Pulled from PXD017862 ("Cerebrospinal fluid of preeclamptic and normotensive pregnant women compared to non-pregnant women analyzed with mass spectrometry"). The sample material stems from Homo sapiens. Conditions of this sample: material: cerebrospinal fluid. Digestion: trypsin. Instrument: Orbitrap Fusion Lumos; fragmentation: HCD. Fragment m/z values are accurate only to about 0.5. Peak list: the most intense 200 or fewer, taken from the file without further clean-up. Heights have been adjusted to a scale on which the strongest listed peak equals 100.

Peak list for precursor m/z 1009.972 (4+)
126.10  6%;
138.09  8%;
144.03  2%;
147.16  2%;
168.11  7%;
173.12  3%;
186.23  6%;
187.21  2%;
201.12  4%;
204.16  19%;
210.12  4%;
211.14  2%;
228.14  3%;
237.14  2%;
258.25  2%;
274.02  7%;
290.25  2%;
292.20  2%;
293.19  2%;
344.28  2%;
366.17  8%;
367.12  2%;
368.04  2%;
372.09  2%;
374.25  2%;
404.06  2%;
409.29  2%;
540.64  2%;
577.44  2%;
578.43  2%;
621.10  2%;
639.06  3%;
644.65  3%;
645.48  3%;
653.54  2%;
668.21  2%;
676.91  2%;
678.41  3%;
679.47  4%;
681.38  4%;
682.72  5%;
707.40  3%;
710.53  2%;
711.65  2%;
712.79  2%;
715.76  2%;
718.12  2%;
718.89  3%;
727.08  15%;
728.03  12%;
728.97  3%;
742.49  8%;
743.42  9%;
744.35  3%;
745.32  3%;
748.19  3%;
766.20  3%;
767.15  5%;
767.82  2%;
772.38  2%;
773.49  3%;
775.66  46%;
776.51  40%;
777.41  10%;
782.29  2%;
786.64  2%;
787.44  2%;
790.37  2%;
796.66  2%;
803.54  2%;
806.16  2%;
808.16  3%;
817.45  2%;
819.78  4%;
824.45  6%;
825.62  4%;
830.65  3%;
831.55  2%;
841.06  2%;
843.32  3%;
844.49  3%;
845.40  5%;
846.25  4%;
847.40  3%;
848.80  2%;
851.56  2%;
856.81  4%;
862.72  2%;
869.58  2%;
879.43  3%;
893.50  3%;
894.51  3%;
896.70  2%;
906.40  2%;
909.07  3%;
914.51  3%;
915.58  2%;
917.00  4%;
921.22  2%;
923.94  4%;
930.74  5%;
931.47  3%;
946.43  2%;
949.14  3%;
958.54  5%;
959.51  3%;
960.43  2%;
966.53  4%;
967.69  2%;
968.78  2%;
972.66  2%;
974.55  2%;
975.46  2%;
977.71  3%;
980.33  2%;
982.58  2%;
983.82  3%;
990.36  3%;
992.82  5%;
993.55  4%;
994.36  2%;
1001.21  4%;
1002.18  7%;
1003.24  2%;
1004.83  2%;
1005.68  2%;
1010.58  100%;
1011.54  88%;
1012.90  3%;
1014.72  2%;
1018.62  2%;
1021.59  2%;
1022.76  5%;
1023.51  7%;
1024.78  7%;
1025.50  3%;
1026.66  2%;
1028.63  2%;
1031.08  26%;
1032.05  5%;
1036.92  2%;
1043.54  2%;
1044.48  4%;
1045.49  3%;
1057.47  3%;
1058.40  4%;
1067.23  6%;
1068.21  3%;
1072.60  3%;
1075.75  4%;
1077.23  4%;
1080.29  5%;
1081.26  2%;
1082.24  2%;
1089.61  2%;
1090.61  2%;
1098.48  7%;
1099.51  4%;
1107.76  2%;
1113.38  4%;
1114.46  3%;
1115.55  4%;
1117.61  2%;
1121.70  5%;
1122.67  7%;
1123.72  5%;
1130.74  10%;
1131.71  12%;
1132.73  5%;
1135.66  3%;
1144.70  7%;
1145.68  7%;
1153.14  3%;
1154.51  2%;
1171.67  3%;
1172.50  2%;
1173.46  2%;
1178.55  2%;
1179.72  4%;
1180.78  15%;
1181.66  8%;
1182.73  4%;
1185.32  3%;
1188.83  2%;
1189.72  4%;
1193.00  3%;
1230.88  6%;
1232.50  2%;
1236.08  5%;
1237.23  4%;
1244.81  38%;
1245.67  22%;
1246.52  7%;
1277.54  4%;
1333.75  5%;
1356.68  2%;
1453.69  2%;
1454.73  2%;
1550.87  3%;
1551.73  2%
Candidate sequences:
* SLPMDHPDSSQ[Deamidated]HGPPFEGQSQVQPPPSQEATPLQQEK [55%]
* SLPMDHPDSSQHGPPFEGQ[Deamidated]SQVQPPPSQEATPLQQEK [20%]
* SLPMDHPDSSQHGPPFEGQSQ[Deamidated]VQPPPSQEATPLQQEK [5%]
The site of the modification is ambiguous.
Marked peaks for the leading candidate: y1+ = 147.16, y5+ = 645.48, y6+ = 742.49, y8+ = 914.51, y9+ = 1043.54, y13++ = 727.08, y14++ = 775.66, b2+ = 201.12, b6+ = 681.38, b8+ = 893.50, b9+ = 980.33, b12+ = 1333.75, b19++ = 1023.51, b22++ = 1180.78, b23++ = 1244.81, y21-H2O++ = 1144.70